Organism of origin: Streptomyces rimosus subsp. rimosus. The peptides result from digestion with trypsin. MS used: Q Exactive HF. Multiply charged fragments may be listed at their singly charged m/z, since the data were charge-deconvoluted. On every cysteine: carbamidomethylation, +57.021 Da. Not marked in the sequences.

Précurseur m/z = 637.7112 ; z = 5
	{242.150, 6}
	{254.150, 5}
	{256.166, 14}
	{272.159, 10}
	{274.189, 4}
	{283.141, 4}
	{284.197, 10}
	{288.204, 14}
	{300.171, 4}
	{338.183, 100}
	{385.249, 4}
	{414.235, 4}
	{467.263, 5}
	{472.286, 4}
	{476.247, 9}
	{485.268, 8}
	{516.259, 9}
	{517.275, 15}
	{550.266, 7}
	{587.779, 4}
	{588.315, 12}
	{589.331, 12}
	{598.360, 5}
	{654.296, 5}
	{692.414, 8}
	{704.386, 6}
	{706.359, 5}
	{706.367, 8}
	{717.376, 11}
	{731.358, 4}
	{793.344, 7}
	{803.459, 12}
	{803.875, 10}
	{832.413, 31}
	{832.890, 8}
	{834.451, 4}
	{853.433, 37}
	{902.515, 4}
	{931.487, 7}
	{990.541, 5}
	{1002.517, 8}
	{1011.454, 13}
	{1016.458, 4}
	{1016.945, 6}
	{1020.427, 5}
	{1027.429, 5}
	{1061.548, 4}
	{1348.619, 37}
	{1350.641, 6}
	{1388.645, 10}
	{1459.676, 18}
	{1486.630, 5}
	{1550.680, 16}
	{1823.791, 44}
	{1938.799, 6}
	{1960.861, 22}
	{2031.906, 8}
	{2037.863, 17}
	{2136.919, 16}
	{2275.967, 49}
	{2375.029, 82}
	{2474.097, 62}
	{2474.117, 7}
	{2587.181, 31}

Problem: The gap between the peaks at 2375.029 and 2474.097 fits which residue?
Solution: The observed gap, 99.068, agrees with the residue mass of valine (V), 99.068.

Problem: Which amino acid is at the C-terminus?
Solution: Residue: arginine (R).

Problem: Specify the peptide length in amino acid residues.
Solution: Number of residues: 28.

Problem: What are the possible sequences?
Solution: LAAATGLLVVDEAHCISDWGHDFRPDYR [secure]

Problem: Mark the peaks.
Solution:
* 254.150 = internal TGL-H2O
* 256.166 = b3
* 272.159 = internal TGL
* 284.197 = internal GLL
* 338.183 = y2
* 467.263 = b6-H2O
* 485.268 = b6
* 516.259 = internal DFRP
* 550.266 = y4
* 598.360 = b7
* 654.296 = y15+++
* 706.367 = y5
* 853.433 = y6
* 1016.458 = y16++
* 1348.619 = y10
* 1350.641 = y22++
* 1550.680 = y12
* 1823.791 = y14
* 1960.861 = y15
* 2031.906 = y16
* 2275.967 = y18
* 2375.029 = y19
* 2474.097 = y20
* 2587.181 = y21

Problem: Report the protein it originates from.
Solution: ATP-dependent DNA helicase RecQ (recQ1, A0ABY3YYR1), residues 144 to 171.

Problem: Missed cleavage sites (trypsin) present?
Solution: It has none.

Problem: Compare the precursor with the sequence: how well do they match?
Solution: Theoretical m/z = 637.7112, thus error = 0.0 ppm.

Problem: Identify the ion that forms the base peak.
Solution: The peak at m/z 338.183 belongs to y2, i.e. the last 2 residues (YR), charge 1+.